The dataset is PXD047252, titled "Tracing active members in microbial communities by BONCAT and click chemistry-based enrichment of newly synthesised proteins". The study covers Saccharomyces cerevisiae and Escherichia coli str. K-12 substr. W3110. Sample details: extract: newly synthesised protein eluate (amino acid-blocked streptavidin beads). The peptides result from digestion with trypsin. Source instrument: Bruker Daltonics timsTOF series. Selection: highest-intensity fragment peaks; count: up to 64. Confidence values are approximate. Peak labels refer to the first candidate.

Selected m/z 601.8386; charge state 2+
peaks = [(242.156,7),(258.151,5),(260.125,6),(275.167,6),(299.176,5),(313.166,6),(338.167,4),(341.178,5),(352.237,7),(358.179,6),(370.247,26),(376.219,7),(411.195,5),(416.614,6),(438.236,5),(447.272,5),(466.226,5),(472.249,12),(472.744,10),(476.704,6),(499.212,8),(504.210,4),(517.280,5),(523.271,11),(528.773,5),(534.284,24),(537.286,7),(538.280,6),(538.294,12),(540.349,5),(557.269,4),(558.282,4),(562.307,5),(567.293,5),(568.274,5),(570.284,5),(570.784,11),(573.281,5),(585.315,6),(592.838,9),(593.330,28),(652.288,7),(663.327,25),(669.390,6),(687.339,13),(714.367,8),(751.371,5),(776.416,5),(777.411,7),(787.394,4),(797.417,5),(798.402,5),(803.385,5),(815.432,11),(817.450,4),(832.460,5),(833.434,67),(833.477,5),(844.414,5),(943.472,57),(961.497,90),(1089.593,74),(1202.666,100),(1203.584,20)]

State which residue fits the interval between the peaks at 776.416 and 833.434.
The gap amounts to 57.018; the matching residue is glycine (G) at residue mass 57.021.

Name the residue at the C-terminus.
Lysine, i.e. K.

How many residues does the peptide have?
11 residues.

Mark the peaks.
1202.67 parent, 961.50 y9, 1089.59 y10, 833.43 y8, 943.47 y9-H2O, 593.33 parent-NH3++, 370.25 b3, 663.33 y6, 534.28 y5, 472.25 y9-H2O++, 815.43 y8-H2O, 472.74 y9-NH3++, 592.84 parent-H2O++, 376.22 y3, 352.24 b3-H2O, 260.13 internal-SAT, 669.39 b6, 275.17 y2, 540.35 b5, 776.42 y7

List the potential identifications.
1) LKQGIESATQK, high, 99%

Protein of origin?
Nucleotide-binding protein YajQ (yajQ, P0A8E9, Escherichia coli), residues 98 to 108.